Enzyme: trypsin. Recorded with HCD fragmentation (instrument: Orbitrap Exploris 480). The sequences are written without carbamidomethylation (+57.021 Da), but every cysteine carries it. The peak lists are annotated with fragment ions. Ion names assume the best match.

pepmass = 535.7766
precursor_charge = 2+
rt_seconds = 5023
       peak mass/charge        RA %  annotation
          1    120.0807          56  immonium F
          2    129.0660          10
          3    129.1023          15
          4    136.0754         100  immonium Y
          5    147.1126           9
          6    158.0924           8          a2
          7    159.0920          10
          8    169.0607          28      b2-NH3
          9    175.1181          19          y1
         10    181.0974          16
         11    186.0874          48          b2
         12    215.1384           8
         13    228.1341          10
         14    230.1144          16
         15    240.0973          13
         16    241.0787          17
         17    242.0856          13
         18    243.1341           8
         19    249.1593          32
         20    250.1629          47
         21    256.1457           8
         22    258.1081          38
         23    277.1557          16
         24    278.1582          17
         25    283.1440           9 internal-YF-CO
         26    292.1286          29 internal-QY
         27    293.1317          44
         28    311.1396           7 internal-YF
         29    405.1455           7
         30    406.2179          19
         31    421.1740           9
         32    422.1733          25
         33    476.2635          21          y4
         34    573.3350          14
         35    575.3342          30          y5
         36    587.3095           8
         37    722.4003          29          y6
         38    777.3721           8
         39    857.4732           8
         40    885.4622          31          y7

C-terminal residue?
R (arginine).

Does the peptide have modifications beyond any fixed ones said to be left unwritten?
No.

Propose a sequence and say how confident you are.
1. GQYFVLMGR | 0.99

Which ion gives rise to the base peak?
The identity of the m/z 136.0754 peak is immonium Y: the immonium ion of tyrosine.